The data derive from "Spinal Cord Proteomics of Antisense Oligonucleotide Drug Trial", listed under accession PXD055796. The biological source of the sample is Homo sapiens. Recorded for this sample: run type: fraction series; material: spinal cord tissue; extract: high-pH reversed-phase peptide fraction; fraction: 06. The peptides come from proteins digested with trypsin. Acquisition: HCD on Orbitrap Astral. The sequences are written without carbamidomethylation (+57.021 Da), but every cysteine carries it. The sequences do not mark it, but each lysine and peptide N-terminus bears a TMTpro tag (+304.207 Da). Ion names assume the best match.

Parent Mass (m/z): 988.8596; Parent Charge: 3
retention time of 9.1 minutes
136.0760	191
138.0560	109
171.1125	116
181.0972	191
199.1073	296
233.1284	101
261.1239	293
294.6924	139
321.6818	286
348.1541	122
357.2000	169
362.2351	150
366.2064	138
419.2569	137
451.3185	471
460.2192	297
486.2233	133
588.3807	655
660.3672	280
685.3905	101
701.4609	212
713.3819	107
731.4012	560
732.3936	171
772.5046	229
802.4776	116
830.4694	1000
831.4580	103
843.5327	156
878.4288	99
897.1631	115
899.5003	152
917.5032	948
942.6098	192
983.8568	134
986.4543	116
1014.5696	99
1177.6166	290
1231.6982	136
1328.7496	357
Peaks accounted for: 451.32 = y1, 588.38 = y2, 294.69 = y2^2, 701.46 = y3, 772.50 = y4, 843.53 = y5, 942.61 = y6, 1231.70 = y9, 1328.75 = y10, 362.24 = b1, 419.26 = b2, 660.37 = b5, 731.40 = b6, 830.47 = b7, 917.50 = b8, 1014.57 = b9, 1177.62 = b10, 713.38 = b6-18, 899.50 = b8-18, 802.48 = a7, 171.11 = internal AV, 181.10 = internal PT-18, 199.11 = internal PT, 233.13 = internal PY-28, 261.12 = internal PY, 348.15 = internal SPY, 460.22 = internal PTFN, 486.22 = internal PSSDV, 136.08 = Imm-Y
Hits:
#1 GGPGSAVSPYPTFNPSSDVAALHK - very high
Monoisotopic mass: 2963.5638 Da
Matched intensity: 84%
Bonds covered: 16 of 23
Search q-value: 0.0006
Source protein: Annexin A1 (ANXA1, P04083)
Residues: 30-53
Taxon: Homo sapiens
Precursor neutral mass: 2963.557 Da
Residues the ladder does not order: P3-S5, P11-N14, S16-D18